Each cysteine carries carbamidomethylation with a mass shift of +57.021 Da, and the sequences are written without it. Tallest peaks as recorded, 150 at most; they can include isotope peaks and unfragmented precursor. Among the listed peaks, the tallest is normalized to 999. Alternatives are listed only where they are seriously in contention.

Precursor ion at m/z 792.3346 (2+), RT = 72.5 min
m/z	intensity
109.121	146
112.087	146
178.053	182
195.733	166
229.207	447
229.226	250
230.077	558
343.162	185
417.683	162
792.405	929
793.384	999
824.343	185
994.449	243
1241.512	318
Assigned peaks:
824.343,y7
994.449,y9
1241.512,y11
230.077,b2
343.162,b3
Potential peptides:
1. NDLSCGLAQCGTCK	90%
Calculated monoisotopic mass: 1582.6538 Da
Bond coverage: 4 of 13
Source protein: Probable exosome complex exonuclease RRP44 (dis-3, Q17632)
Residues: 38-51
Species: Caenorhabditis elegans
Order taken from the database: N1-D2, S4-C5, G6-L7, A8-K14

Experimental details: The biological source of the sample is Caenorhabditis elegans. Recorded for this sample: material: whole animals, neuronal proteins labelled by TurboID; genotype: pkc-1(nj3) loss of function; pan-neuronal TurboID; time: young adult; extract: streptavidin-enriched proteins, total peptides. Proteins were subjected to digestion with trypsin. Fragment spectra were generated by HCD and measured on Q Exactive HF.